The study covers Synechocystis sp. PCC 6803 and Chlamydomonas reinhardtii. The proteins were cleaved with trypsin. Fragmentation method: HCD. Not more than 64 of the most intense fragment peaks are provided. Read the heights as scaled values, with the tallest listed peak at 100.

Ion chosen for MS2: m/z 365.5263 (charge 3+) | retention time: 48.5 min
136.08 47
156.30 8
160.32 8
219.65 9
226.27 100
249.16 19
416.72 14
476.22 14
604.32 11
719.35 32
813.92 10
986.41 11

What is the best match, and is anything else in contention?
VYLDKWDR
Estimated confidence: secure, 99%

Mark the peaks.
476.22 -> y3 | 604.32 -> y4 | 719.35 -> y5 | 416.72 -> y6^2 | 136.08 -> Y immonium

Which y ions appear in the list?
y3, y4, y5 and y6.

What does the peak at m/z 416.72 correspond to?
Identity of m/z 416.72: y6^2 - the last 6 residues (LDKWDR), charge 2+.

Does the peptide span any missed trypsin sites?
1 in total, after K5.